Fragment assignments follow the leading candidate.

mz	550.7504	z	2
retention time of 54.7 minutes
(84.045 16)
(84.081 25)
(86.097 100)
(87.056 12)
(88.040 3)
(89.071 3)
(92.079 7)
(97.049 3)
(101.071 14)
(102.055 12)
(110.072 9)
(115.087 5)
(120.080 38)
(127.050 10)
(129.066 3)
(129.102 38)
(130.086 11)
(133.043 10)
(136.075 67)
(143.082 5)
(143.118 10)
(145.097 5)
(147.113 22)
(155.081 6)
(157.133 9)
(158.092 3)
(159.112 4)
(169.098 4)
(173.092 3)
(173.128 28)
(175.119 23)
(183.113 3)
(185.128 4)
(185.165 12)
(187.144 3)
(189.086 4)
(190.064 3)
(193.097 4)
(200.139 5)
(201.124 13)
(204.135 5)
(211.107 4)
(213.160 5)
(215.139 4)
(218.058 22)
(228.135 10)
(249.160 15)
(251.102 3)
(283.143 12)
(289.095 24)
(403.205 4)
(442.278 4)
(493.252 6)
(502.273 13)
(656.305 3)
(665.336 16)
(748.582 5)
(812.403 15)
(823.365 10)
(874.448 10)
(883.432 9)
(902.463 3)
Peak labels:
175.119	y1 +R
403.205	y3 +NN
502.273	y4 +V
665.336	y5 +Y
812.403	y6 +F
883.432	y7 +A
218.058	b2 +C[Carbamidomethyl]G
289.095	b3 +A
158.092	y1-17
133.043	a1
190.064	a2
87.056	N immonium
120.080	F immonium
136.075	Y immonium
Best candidate: C[Carbamidomethyl]GAFYVNNR [0.99]
Mods: carbamidomethylation on C1
Calculated monoisotopic mass: 1099.4869 Da
Share of listed intensity explained: 34%
Backbone bonds with an ion: 6 of 8
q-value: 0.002
Precursor neutral mass: 1099.486 Da

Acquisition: Shipboard incubation experiments with natural coastal Antarctic phytoplankton communities tested whether zinc, iron and vitamin B12 limit growth. Seawater was amended with iron, zinc, B12, combinations, or the iron chelator desferrioxamine B, and the biomass was analysed by metaproteomics to detect zinc and iron stress proteins. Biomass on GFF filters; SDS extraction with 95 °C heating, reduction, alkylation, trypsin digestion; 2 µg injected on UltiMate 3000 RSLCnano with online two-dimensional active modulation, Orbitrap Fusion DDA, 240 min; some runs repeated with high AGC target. The sample: organism: marine phytoplankton community (marine metagenome); material: seawater particulate biomass on GFF filter; setting: coastal Antarctic surface ocean, shipboard incubation; treatment: iron + zinc. Protease for the digest: trypsin. Instrument of acquisition: Orbitrap Fusion.